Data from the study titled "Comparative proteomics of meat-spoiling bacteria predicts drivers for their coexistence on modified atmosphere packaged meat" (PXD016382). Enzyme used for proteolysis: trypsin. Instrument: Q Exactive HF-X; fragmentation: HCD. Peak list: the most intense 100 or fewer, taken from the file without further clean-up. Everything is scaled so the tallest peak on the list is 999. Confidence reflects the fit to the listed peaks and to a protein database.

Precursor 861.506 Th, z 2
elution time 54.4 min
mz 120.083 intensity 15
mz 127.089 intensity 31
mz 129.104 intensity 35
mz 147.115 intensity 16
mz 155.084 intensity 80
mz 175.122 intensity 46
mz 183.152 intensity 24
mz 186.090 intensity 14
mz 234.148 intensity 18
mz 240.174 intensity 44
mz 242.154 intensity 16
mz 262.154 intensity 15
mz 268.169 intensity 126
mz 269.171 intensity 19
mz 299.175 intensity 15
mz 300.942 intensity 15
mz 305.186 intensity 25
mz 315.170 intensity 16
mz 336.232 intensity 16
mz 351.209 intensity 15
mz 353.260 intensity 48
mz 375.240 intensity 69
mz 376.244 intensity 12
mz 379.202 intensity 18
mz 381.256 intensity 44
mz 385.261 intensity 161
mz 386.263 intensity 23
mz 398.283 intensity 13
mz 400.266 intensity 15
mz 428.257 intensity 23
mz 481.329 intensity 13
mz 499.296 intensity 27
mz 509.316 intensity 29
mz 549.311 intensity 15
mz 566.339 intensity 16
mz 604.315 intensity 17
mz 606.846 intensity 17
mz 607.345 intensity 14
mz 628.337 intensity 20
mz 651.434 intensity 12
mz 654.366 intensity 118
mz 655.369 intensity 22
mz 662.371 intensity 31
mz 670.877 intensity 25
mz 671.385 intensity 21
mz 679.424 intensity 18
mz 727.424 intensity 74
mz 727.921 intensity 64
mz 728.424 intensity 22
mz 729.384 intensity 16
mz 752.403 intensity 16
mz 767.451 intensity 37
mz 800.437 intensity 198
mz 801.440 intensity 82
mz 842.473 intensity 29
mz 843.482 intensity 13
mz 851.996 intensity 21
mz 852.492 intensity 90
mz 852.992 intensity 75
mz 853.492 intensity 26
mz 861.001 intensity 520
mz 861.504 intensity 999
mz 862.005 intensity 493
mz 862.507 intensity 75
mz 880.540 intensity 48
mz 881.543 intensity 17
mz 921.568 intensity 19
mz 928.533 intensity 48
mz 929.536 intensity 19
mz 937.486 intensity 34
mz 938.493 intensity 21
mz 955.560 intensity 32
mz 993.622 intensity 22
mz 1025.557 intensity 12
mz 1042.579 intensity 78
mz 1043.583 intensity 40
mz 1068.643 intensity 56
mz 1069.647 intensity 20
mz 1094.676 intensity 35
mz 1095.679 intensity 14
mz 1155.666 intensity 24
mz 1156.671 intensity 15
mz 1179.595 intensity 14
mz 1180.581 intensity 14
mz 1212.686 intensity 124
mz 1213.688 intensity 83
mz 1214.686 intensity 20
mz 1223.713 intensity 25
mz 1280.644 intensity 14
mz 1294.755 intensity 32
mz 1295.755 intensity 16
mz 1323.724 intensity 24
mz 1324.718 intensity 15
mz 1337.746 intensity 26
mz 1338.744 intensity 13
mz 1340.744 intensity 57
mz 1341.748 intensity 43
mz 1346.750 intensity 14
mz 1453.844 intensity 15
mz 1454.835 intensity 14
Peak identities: 175.122 = y1 | 385.261 = y3 | 654.366 = y6 | 767.451 = y7 | 880.540 = y8 | 993.622 = y9 | 1094.676 = y10 | 1223.713 = y11 | 1294.755 = y12 | 315.170 = b3 | 428.257 = b4 | 499.296 = b5 | 628.337 = b6 | 729.384 = b7 | 842.473 = b8 | 955.560 = b9 | 1068.643 = b10 | 1337.746 = b13 | 852.492 = precursor-H2O^2+ | 861.504 = precursor^2+ | 268.169 = internal LPG | 381.256 = internal LLPG | 269.171 = internal LPG M+1 | 386.263 = y3 M+1 | 655.369 = y6 M+1 | 843.482 = b8 M+1 | 852.992 = precursor-H2O^2+ M+1 | 853.492 = precursor-H2O^2+ M+2 | 862.005 = precursor^2+ M+1 | 862.507 = precursor^2+ M+2 | 881.543 = y8 M+1 | 1069.647 = b10 M+1 | 1095.679 = y10 M+1 | 1295.755 = y12 M+1 | 1338.744 = b13 M+1
Call: KGEIAETILLPGDPLR - 0.99
Molecular formula: C77H132N20O24 | Matched intensity: 53% | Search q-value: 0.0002 | Protein: Purine nucleoside phosphorylase DeoD-type (deoD, A0A1D2K8X1) | Residues: 9-24 | Protein's organism: Brochothrix thermosphacta | Residues whose order the peaks leave open: K1-E3, P11-D13, P14-L15